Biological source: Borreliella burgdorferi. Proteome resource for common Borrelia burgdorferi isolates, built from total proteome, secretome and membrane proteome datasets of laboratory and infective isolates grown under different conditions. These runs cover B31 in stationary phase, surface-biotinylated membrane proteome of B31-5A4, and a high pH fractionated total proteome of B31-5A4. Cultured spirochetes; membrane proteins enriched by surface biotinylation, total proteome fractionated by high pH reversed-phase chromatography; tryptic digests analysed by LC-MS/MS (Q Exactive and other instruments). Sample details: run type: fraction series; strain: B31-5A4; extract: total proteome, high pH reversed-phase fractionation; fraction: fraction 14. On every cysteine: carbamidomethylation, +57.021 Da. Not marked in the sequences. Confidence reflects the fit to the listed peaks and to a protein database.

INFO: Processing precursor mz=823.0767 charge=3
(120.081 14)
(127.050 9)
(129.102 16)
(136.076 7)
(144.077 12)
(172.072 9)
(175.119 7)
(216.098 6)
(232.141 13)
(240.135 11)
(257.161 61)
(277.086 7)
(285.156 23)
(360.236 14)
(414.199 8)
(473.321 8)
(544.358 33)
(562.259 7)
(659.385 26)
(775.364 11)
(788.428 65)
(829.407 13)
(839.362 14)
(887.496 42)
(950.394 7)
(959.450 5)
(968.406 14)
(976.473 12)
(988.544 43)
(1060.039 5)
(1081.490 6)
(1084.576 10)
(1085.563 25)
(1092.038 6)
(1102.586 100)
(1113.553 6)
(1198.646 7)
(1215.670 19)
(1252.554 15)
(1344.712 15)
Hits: not identified
Observed mass: 2466.208 Da